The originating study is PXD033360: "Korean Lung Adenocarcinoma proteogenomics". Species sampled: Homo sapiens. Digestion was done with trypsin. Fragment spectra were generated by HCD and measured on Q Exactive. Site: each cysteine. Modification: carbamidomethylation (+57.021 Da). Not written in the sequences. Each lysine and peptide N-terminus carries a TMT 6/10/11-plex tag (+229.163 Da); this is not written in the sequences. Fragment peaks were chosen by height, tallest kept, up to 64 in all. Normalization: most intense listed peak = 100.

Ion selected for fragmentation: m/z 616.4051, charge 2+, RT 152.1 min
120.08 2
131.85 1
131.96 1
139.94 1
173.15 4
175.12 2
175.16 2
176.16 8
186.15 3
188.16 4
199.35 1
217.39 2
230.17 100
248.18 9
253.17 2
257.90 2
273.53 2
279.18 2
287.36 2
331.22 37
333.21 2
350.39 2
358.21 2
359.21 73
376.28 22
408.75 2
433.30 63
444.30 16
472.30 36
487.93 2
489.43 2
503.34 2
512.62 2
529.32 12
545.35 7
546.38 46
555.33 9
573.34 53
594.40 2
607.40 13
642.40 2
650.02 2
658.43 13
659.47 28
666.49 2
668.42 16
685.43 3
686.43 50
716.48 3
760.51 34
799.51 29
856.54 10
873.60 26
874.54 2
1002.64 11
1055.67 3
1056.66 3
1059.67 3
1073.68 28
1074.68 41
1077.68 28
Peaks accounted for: {"y1 +K": 376.28, "y2 +G": 433.30, "y3 +L": 546.38, "y4 +L": 659.47, "y5 +T": 760.51, "y6 +L": 873.60, "b1 +E": 359.21, "b2 +L": 472.30, "b3 +T": 573.34, "b4 +L": 686.43, "b5 +L": 799.51, "b6 +G": 856.54, "b3-H2O": 555.33, "b4-H2O": 668.42, "a1": 331.22, "a2": 444.30, "a3": 545.35, "a4": 658.43, "precursor-H2O++": 607.40, "cleaved tag": 230.17}
Best hit: ELTLLGK
Estimated probability: 0.99
Also possible: none in contention
PTMs: only the fixed ones
Precursor error: +0.3 ppm
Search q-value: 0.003
Taxon: Homo sapiens
Neutral mass: 1230.796 Da
Stretches of unproven order: none